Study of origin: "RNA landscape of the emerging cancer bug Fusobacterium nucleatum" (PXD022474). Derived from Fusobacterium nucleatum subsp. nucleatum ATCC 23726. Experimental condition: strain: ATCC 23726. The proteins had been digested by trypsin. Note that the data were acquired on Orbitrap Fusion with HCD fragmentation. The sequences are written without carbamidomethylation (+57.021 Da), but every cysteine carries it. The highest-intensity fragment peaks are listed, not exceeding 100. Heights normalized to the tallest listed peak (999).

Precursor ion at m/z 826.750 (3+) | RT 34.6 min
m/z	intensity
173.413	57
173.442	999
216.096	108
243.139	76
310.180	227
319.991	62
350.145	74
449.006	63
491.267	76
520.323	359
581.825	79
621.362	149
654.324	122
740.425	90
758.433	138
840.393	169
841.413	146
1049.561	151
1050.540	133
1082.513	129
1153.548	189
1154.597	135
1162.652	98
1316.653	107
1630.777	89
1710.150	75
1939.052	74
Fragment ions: 310.18 (y2 +YK), 520.32 (y4 +PL), 621.36 (y5 +T), 758.43 (y6 +H), 1049.56 (y8 +YQ), 1162.65 (y9 +L), 581.83 (y9^2), 491.27 (b4), 654.32 (b5 +Y), 840.39 (b7 +GE), 1082.51 (b9 +IE), 1153.55 (b10 +A), 1316.65 (b11 +Y), 740.43 (y6-H2O)
Proposed sequence: KSQFYGEIEAYLYQHTPLYK, probability 99%
Modified residues: none
Molecular formula: C118H168N26O33
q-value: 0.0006
Neutral mass: 2477.228 Da
Residues whose order the peaks leave open: K1-F4, G6-E7, I8-E9, Y13-Q14, P17-L18, Y19-K20